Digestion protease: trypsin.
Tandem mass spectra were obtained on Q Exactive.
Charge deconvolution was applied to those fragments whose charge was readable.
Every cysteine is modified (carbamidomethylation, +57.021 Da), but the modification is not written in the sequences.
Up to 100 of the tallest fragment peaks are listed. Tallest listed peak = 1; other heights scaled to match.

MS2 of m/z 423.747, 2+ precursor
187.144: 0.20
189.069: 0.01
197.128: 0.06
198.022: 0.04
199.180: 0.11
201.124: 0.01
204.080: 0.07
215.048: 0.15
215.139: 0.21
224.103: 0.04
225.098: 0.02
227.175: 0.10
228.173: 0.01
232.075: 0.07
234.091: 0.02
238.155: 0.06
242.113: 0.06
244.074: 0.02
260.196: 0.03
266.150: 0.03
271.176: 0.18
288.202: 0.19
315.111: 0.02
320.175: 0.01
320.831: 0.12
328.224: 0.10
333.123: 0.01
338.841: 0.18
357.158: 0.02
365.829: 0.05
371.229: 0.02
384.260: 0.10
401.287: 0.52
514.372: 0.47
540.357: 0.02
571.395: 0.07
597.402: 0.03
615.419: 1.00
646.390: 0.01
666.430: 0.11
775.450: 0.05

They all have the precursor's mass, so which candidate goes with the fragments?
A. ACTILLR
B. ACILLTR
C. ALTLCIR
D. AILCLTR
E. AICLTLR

Best fit: A
b and y ions matched: 7 for A, 3 for B, 2 for C, 1 for D and 2 for E.

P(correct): 0.99
Fragment matches: 615.419 is y5, 401.287 is y3, 514.372 is y4, 215.139 is internal TI, 187.144 is internal TI-CO, 288.202 is y2, 271.176 is y2-NH3, 199.180 is internal IL-CO, 384.260 is y3-NH3, 227.175 is internal IL, 328.224 is internal TIL, 232.075 is b2, 204.080 is a2, 197.128 is internal TI-H2O, 775.450 is y6, 315.111 is b3-H2O, 333.123 is b3